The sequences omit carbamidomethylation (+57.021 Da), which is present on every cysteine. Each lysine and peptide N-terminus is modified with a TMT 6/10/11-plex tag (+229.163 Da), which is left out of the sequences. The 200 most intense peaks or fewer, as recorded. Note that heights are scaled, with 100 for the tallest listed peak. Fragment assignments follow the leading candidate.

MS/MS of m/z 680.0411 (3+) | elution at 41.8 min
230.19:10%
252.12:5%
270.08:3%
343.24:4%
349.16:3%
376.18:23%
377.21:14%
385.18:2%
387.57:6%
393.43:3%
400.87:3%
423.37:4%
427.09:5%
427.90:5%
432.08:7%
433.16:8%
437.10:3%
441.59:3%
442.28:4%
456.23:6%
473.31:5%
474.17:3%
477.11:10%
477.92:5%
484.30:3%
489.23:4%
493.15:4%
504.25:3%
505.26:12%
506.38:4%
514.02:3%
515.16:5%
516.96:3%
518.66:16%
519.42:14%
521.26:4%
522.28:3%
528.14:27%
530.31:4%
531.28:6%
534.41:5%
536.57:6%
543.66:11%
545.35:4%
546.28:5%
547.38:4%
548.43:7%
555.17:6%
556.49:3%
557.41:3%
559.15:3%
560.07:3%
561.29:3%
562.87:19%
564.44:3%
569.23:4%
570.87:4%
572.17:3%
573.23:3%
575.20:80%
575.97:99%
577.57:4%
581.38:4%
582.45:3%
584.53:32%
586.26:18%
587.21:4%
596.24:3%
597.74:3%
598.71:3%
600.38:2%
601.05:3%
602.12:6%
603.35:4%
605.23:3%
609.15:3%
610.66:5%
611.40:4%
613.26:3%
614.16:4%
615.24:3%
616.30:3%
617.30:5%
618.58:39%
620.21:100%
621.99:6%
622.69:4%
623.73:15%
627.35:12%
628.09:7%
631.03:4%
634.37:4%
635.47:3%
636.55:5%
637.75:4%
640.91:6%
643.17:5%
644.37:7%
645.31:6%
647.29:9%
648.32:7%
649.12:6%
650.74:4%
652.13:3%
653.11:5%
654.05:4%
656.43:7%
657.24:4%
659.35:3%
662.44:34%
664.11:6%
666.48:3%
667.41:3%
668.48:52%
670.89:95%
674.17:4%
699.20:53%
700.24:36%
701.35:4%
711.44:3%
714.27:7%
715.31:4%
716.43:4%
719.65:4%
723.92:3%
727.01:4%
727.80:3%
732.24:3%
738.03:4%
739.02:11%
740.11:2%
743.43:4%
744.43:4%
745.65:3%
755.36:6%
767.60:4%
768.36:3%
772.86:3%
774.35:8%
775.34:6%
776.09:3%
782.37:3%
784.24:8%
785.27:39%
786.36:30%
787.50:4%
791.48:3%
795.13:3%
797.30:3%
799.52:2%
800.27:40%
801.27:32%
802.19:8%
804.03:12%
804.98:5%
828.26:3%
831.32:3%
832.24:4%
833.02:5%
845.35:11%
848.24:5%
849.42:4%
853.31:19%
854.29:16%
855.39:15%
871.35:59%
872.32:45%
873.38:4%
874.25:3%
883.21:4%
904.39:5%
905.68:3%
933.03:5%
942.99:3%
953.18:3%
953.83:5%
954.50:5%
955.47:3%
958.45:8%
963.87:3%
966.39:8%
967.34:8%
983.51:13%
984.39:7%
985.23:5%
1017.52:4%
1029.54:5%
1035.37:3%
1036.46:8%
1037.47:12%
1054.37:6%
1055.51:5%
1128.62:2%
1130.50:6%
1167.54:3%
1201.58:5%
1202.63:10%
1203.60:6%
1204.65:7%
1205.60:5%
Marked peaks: 432.08 (y3+); 699.20 (y6+); 800.27 (y7+); 871.35 (y8+); 543.66 (y10++); 627.35 (y12++); 343.24 (b1+); 456.23 (b2+); 785.27 (b5+); 528.14 (b8++); 1167.54 (b9+); 584.53 (b9++); 620.21 (b10++); 670.89 (b11++); 804.03 (b14++); 853.31 (y8-H2O+); 518.66 (b8-H2O++); 575.20 (b9-H2O++)
Leading candidate: IIEEAPATIATPAVFEH (prob. 99%)
PTMs: only the fixed ones
Chemical formula: C91[13C]4H149N20[15N]O28
Calculated monoisotopic mass: 2037.0985 Da
Share of listed intensity explained: 33%
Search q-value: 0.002
Source protein: Acetyl-CoA carboxylase 1 (ACACA, Q13085)
Protein positions: 387-403
Observed mass: 2037.101 Da
Stretches of unproven order: E3-A5, P6-A7, P12-V14, F15-H17

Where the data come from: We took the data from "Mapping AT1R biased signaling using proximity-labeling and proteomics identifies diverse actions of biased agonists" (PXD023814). Organism(s): Homo sapiens. Enzyme used for proteolysis: trypsin. Acquired with CID fragmentation. MS2 resolution: low (0.5 m/z tolerance).